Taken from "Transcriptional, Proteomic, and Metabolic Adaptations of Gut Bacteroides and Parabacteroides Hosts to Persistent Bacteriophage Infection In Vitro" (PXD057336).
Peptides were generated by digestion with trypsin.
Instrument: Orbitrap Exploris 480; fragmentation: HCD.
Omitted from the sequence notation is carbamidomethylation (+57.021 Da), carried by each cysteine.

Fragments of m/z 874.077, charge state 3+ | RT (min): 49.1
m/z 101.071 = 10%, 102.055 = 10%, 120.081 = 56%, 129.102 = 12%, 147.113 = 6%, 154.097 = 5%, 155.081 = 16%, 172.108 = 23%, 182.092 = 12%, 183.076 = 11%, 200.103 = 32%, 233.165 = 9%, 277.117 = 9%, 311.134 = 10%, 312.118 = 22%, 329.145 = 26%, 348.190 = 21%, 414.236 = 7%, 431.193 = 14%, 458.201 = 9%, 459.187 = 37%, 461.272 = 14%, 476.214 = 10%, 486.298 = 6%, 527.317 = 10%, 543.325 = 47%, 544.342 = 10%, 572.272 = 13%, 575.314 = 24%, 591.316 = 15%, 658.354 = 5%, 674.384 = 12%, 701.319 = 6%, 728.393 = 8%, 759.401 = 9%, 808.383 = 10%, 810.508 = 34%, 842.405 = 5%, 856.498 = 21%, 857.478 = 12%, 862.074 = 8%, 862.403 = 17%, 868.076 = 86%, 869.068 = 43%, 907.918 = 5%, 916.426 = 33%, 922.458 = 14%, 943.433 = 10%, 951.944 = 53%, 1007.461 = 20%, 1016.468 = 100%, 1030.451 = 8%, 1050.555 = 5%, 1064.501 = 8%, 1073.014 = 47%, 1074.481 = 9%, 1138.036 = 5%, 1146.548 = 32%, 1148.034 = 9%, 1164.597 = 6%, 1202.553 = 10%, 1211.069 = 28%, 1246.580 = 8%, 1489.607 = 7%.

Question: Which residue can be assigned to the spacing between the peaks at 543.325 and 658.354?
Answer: The spacing of 115.029 matches aspartate (D), whose residue mass is 115.027.

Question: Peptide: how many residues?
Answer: A total of 23 residues.

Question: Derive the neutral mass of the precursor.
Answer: Applying (m/z − 1.00728) × 3 yields 2619.209 Da.

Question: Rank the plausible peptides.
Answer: QAEFIEASENSSYNKYTDGPNKK
Reliability: 0.99
Other candidates: none

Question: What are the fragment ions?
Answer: y_18++ = 1016.47, precursor-H2O+++ = 868.08, F immonium = 120.08, y_17++ = 951.94, y_19++ = 1073.01, y_5+ = 543.33, b_4-NH3+ = 459.19, y_16++ = 916.43, y_20++ = 1146.55, b_2+ = 200.10, y_21++ = 1211.07, b_3+ = 329.15, a_2+ = 172.11, b_3-NH3+ = 312.12, y_18-H2O++ = 1007.46, int GP = 155.08, y_8+ = 922.46, b_5-NH3+ = 572.27, y_1-H2O+ = 129.10, b_2-H2O+ = 182.09, b_2-NH3+ = 183.08, y_17-NH3++ = 943.43, E immonium = 102.06, b_4+ = 476.21, a_1+ = 101.07, b_3-H2O+ = 311.13, y_14++ = 808.38, y_21-NH3++ = 1202.55, int EF = 277.12, y_7+ = 759.40, b_4-H2O+ = 458.20, b_18-H2O++ = 1030.45, y_19-NH3++ = 1064.50, y_22++ = 1246.58, y_4+ = 486.30, y_10+ = 1164.60, b_6-NH3+ = 701.32, y_1+ = 147.11, y_16-NH3++ = 907.92, y_20-NH3++ = 1138.04, y_9+ = 1050.56, y_6+ = 658.35